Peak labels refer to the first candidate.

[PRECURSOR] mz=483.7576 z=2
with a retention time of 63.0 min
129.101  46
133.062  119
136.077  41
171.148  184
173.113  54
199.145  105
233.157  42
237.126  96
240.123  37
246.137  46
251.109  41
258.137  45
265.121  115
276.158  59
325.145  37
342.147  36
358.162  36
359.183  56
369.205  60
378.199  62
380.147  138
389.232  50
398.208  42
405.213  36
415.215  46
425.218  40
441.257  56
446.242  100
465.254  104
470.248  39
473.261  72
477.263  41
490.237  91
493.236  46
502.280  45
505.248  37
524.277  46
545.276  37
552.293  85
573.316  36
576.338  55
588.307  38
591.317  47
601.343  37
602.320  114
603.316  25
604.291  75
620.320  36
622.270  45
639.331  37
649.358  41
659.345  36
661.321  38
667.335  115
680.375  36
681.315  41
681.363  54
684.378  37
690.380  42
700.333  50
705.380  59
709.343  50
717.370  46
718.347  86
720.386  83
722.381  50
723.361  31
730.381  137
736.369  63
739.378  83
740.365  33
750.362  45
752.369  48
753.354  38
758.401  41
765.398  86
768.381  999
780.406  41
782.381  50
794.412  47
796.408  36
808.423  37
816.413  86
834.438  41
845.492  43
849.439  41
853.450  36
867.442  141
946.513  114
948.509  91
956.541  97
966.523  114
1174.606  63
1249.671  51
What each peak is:
276.16 y2 +EK
389.23 y3 +L
552.29 y4 +Y
667.34 y5 +D
768.38 y6 +T
867.44 y7 +V
199.15 b2 +VV
415.22 b4 +TD
129.10 y1-H2O
750.36 y6-H2O
849.44 y7-H2O
425.22 y7-H2O++
171.15 a2
380.15 int. TDY
136.08 Y immonium
Sequence: VVTDYLEK (0.90)
PTMs: none
Explained intensity: 32%
Bond coverage: 6 of 7
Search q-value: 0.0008
Neutral mass: 965.501 Da
Residues whose order the peaks leave open: E7-K8

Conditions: The proteins underwent trypsin digestion. Instrument | TripleTOF 5600.